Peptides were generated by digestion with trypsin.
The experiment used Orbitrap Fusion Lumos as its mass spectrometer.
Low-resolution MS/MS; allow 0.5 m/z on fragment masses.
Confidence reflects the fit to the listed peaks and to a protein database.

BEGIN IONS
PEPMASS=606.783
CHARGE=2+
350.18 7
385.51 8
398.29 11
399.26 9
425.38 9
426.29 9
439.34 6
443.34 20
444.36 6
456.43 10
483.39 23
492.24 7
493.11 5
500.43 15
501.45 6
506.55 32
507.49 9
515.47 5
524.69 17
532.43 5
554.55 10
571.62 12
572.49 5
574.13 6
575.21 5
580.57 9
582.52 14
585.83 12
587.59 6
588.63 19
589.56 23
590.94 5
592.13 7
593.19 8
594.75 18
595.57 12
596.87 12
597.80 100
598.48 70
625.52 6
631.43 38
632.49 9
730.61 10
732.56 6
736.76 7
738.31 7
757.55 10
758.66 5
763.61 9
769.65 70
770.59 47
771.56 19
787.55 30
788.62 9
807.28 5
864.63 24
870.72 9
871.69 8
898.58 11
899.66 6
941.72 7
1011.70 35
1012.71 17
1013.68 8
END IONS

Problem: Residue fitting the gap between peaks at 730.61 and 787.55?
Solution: For a gap of 56.94, the match is glycine (G), with residue mass 57.02.

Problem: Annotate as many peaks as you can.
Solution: y4 500.43, y5 +M 631.43, y6 +V 730.61, y7 +G 787.55, b4 426.29, b5 +G 483.39, b6 +V 582.52, a4 398.29, parent-H2O++ 597.80, y4 isotope 501.45, y5 isotope 632.49, y7 isotope 788.62

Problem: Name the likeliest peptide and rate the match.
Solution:
1. (-17.03)-QAGWGVMTSHR 0.98

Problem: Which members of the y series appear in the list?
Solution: y4, y5, y6 and y7.

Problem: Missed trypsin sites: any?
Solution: It has none.